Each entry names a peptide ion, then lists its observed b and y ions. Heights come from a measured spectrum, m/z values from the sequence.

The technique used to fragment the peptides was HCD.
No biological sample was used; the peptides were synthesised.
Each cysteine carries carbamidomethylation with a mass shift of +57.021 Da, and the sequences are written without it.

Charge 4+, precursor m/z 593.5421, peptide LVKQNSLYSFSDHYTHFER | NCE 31
175.119 14 y1
213.160 11 b2
294.648 2 y4^2
304.162 6 y2
335.698 12 b6^2
392.240 2 b7^2
446.867 5 y10^3
451.230 14 y3
469.313 4 b4
475.878 4 y11^3
495.233 28 y7^2
530.232 5 y12^3
552.747 8 y8^2
583.356 4 b5
588.289 17 y4
596.263 40 y9^2
669.797 38 y10^2
689.337 30 y5
713.313 100 y11^2
720.336 13 y17^3
753.359 6 y18^3
783.472 12 b7
794.844 78 y12^2
851.386 10 y13^2
852.400 34 y6
894.902 2 y14^2
951.924 5 y15^2
989.459 15 y7
1015.953 4 y16^2
1104.486 6 y8
1191.518 9 y9

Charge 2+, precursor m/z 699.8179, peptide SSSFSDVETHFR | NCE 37
175.071 21 b2
175.119 25 y1
262.103 10 b3
322.187 23 y2
394.706 3 y6^2
409.172 2 b4
452.220 2 y7^2
459.246 22 y3
495.736 6 y8^2
560.294 55 y4
569.270 3 y9^2
611.231 1 b6
612.786 1 y10^2
689.337 58 y5
788.405 70 y6
903.432 48 y7
990.464 100 y8
1137.532 22 y9
1224.564 14 y10

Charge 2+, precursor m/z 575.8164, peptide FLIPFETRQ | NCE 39
261.160 7 b2
389.198 4 y6^2
404.225 6 y3
445.740 17 y7^2
533.268 9 y4
680.336 12 y5
777.389 16 y6
890.473 100 y7
1003.557 1 y8

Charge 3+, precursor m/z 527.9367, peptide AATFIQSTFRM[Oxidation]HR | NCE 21
143.081 17 b2
244.129 13 b3
391.198 3 b4
475.735 6 y7^2
539.764 29 y8^2
596.306 63 y9^2
669.840 62 y10^2
720.364 100 y11^2
755.883 9 y12^2

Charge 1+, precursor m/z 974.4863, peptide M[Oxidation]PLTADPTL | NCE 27
245.095 17 b2
330.202 35 y3
358.180 34 b3
445.229 16 y4
459.227 25 b4
530.264 13 b5
617.314 13 y6
645.291 100 b6
730.398 5 y7
827.451 4 y8
843.392 5 b8

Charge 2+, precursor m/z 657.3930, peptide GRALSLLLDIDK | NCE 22
147.113 55 y1
214.130 15 b2
262.140 59 y2
375.224 83 y3
470.285 13 b9^2
490.251 25 y4
598.367 13 b6
603.335 17 y5
711.451 24 b7
716.419 10 y6
824.535 24 b8
939.562 100 b9
1052.646 62 b10
1100.656 12 y10
1167.673 67 b11

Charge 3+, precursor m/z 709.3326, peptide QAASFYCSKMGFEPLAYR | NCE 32
136.074 18 immonium Y
175.119 13 y1
200.103 18 b2
271.140 10 b3
310.182 15 y5^2
338.182 10 y2
409.219 14 y3
522.303 9 y4
606.316 7 y10^2
619.356 100 y5
649.832 12 y11^2
729.847 24 y12^2
748.399 24 y6
811.379 33 y13^2
884.913 16 y14^2
895.467 17 y7
928.429 18 y15^2
952.489 72 y8
963.948 26 y16^2
999.466 6 y17^2
1083.529 50 y9
1211.624 6 y10
1298.656 11 y11
1458.687 5 y12

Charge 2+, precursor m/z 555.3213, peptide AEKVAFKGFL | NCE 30
132.102 7 y1
201.087 26 b2
279.170 10 y2
329.182 17 b3
336.192 3 y3
416.240 3 b8^2
428.250 49 b4
455.281 100 y8^2
464.287 20 y4
489.774 14 b9^2
499.287 20 b5
519.803 13 y9^2
611.355 27 y5
646.356 10 b6
682.392 80 y6
774.451 7 b7
781.461 66 y7
831.472 5 b8
909.556 28 y8
978.541 3 b9

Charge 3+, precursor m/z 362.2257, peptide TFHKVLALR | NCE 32
175.119 63 y1
249.123 4 b2
257.642 1 b4^2
288.203 31 y2
307.176 1 b5^2
350.247 4 y6^2
359.240 100 y3
386.182 14 b3
418.777 39 y7^2
472.324 81 y4
492.311 2 y8^2
514.277 8 b4
571.393 96 y5
613.346 6 b5
699.488 74 y6

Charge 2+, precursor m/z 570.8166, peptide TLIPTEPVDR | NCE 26
175.119 3 y1
215.139 74 b2
328.223 17 b3
407.209 70 y7^2
463.751 22 y8^2
486.267 7 y4
615.310 3 y5
716.357 4 y6
813.410 100 y7
926.494 7 y8

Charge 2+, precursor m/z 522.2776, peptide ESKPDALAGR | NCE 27
303.178 6 y3
345.177 3 b3
350.193 6 y7^2
414.240 23 y8^2
416.262 3 y4
457.756 17 y9^2
487.299 11 y5
602.326 6 y6
699.378 100 y7

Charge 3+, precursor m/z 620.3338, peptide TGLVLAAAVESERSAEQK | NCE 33
147.113 17 y1
159.076 26 b2
272.160 85 b3
275.171 12 y2
371.229 18 b4
404.214 2 y3
467.733 2 y8^2
475.251 3 y4
484.313 3 b5
532.254 6 y9^2
555.350 1 b6
562.283 5 y5
581.789 15 y10^2
617.307 31 y11^2
652.826 56 y12^2
688.344 95 y13^2
718.384 9 y6
744.886 100 y14^2
794.420 42 y15^2
847.427 6 y7
850.963 5 y16^2
879.473 5 y17^2
934.459 19 y8
1063.501 34 y9
1162.570 19 y10
1233.607 15 y11
1304.644 9 y12
1375.681 6 y13